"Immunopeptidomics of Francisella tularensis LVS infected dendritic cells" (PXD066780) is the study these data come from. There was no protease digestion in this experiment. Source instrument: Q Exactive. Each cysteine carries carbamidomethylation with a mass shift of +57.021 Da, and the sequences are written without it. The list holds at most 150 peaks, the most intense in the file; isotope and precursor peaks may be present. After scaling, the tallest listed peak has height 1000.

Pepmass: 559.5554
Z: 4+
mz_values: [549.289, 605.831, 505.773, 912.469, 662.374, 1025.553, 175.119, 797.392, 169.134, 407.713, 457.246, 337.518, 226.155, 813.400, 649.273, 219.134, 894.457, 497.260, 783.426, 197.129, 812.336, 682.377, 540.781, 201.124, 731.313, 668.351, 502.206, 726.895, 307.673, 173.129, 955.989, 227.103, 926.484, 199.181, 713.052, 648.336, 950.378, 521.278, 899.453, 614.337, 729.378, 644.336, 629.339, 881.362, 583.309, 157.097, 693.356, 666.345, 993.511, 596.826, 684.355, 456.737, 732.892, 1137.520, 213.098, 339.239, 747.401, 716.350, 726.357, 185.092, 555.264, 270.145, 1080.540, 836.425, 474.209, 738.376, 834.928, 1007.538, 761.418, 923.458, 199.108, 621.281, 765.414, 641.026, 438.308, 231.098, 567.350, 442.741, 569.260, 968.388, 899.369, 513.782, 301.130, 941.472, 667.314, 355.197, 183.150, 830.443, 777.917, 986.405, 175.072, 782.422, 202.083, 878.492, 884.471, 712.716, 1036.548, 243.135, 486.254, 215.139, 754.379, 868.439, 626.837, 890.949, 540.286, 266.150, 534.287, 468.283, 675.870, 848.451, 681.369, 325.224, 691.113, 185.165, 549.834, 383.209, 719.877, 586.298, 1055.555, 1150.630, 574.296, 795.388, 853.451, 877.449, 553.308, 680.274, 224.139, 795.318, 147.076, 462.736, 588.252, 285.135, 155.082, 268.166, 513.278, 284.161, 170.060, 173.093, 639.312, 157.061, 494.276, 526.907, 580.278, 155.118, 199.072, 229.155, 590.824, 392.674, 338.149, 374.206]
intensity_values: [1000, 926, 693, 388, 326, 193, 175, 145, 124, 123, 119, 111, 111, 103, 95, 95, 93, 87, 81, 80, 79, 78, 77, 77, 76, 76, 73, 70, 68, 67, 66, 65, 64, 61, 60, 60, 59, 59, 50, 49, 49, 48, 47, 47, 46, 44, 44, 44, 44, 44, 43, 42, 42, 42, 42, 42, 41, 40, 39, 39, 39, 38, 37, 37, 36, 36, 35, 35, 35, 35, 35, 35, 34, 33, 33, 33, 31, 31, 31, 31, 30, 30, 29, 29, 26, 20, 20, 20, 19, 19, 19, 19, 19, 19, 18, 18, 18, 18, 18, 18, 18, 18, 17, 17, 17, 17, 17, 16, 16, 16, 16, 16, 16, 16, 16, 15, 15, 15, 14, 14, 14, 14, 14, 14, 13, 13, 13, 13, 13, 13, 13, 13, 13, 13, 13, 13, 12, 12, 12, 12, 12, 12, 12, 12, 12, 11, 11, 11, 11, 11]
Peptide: VPKIEDTEIISPVAERPGER [firm, 99%]
Modifications: none | Share of listed intensity explained: 69% | Cleavages seen: 15 of 19 | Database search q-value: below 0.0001 | Protein's organism: Mus musculus | Precursor neutral mass: 2234.192 Da | Residues whose order the peaks leave open: A14-E15, R16-E19
Peak labels:
y1 +R 175.119
y5 614.337
y5++ 307.673
y7++ +AE 407.713
y8++ +V 457.246
y9++ +P 505.773
y9+++ 337.518
y10++ +S 549.289
y11++ +I 605.831
y12++ +I 662.374
y13++ +E 726.895
y15++ +DT 834.928
y16++ +E 899.453
y17++ +I 955.989
y19+++ +PK 712.716
b2 +VP 197.129
b3 +K 325.224
b4 +I 438.308
b5 +E 567.350
b6 +D 682.377
b7 +T 783.426
b8 +E 912.469
b8++ 456.737
b9 +I 1025.553
b9++ 513.278
y6-NH3 726.357
y7-NH3 797.392
y9-NH3 993.511
y9-NH3++ 497.260
y10-NH3 1080.540
y10-H2O++ 540.286
y10-NH3++ 540.781
y11-H2O++ 596.826
y16-NH3++ 890.949
b7-H2O 765.414
b7-H2O++ 383.209
b8-H2O 894.457
b9-H2O 1007.538
a2 169.134
a8 884.471
internal PG 155.082
internal SP-CO 157.097
internal IS-CO 173.129
internal SP 185.092
internal IS 201.124
internal IE-CO 215.139
internal PK 226.155
internal TE 231.098
internal IE 243.135
internal SPV-H2O 266.150
internal PVA 268.166
internal SPV 284.161
internal PKI 339.239
internal SPVA 355.197
internal PKIE 468.283
internal KIED 486.254
internal PVAER 553.308
internal PKIED 583.309
internal PKIEDT 684.355